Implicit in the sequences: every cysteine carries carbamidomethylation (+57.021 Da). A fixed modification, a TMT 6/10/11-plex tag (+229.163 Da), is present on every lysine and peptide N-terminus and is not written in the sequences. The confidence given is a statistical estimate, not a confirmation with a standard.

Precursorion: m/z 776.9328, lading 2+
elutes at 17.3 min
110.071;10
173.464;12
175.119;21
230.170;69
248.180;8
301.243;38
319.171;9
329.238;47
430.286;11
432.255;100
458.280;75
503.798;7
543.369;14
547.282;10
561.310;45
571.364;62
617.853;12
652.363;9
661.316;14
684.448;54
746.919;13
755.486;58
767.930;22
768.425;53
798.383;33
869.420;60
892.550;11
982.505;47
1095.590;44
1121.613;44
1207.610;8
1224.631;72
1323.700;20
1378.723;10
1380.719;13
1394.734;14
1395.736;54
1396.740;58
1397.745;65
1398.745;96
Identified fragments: 175.119: y1, 319.171: y3, 432.255: y4, 547.282: y5, 798.383: y7, 869.420: y8, 982.505: y9, 1095.590: y10, 1224.631: y11, 329.238: b1, 458.280: b2, 571.364: b3, 684.448: b4, 755.486: b5, 892.550: b6, 503.798: b7(2+), 1121.613: b8, 561.310: b8(2+), 617.853: b9(2+), 1207.610: y11-17, 652.363: b10-18(2+), 301.243: a1, 430.286: a2, 543.369: a3, 767.930: precursor-18(2+), 768.425: precursor-17(2+), 110.071: Imm-H, 230.170: cleaved tag
Peptide matches:
  VEIIAHNDLSGR	high, 99%
Molecular formula: C64[13C]4H114N19[15N]O21
Intensity explained: 73%
Bond coverage: 10 of 11
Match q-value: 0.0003
From protein: 60S ribosomal protein L22-like protein (CTHT_0052850, G0SDS8)
Order not fixed by the main ion series: S10-G11

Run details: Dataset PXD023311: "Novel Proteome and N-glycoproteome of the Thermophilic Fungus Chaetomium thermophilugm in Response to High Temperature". Sample source (organism): Thermochaetoides thermophila. Sample details: strain: CGMCC 3.17990; material: mycelium; medium: CCM medium; time: 3 days growth; temperature: 30, 50 and 55 °C mixed in one TMT set; fraction: 1. The proteins were cleaved with trypsin. The spectra come from Q Exactive Plus, and fragmentation was by HCD.